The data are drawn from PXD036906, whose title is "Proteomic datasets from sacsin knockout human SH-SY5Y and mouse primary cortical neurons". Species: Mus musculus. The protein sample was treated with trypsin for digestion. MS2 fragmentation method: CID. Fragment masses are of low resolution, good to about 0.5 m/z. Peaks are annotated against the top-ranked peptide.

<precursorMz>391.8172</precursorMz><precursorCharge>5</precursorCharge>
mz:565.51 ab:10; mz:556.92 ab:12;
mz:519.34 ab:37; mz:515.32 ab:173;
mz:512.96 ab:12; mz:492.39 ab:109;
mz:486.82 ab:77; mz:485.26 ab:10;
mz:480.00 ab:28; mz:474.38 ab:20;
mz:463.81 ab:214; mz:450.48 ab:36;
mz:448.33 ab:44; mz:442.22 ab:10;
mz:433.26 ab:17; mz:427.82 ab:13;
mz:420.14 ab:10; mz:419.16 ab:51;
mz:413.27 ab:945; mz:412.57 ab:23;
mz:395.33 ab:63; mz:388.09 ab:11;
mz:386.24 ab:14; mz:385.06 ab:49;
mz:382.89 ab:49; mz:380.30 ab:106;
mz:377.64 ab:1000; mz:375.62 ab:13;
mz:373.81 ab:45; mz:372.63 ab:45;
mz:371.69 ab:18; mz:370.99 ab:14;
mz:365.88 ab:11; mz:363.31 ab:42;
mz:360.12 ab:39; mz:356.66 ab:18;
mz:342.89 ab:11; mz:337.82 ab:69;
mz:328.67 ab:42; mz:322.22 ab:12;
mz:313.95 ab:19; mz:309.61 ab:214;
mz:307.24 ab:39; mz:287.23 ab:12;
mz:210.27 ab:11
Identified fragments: 419.16 [y3 +PFR] | 463.81 [y7^2+] | 309.61 [y7^3+] | 492.39 [y8^2+ +G] | 377.64 [y9^3+ +F] | 413.27 [b6^2+] | 486.82 [b7^2+ +F] | 515.32 [b8^2+ +G] | 420.14 [y3 M+1]
Candidate: (+229.16)-GLGRPDFGHDRVPFR - confident
Modified residues: a TMT 6/10/11-plex tag on the N-terminus | Formula: C85[13C]4H136N27[15N]O22 | Monoisotopic mass: 1954.0489 Da | Mass error: +0.4 ppm | Protein: YLP motif-containing protein 1 (Ylpm1, D3YWX2) | Position in protein: 1151-1165 | Measured neutral mass: 1954.050 Da